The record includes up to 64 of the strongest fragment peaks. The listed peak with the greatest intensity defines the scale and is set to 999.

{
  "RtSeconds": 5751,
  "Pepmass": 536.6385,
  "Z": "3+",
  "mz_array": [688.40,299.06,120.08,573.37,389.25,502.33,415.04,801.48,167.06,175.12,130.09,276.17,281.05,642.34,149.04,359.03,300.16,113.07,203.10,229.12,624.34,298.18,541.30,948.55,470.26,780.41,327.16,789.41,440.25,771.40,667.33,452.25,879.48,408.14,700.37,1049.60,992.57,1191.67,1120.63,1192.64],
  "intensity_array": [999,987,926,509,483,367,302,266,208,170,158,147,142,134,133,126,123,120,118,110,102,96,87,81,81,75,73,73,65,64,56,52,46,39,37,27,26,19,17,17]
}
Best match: TTLTAATFIDAIITR (confidence 0.99)
Modified residues: none
Matched intensity: 61%
Backbone bonds with an ion: 11 of 14
Observed mass: 1606.894 Da
Peak annotations: 276.17 (y2), 389.25 (y3), 502.33 (y4), 573.37 (y5), 688.40 (y6), 801.48 (y7), 948.55 (y8), 1049.60 (y9), 1120.63 (y10), 1191.67 (y11), 203.10 (b2), 298.18 (b3-H2O), 470.26 (b5-H2O), 541.30 (b6-H2O), 642.34 (b7-H2O), 789.41 (b8-H2O), 229.12 (internal ID), 300.16 (internal IDA), 120.08 (imm. F)

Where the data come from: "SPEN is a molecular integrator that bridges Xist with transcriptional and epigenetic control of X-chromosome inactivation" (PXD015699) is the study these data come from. Organism: Mus musculus. The study asks how the Xist-binding protein SPEN mediates gene silencing during X-chromosome loss of activity in mouse embryos and embryonic stem cells. Proteomics after GFP-trap pull-down from nuclear extracts was used to identify protein partners of SPEN's SPOC domain. Recorded for this sample: material: nuclear extract; extract: GFP-trap immunoprecipitate. Digestion: trypsin. Instrument: Q Exactive HF-X, HCD.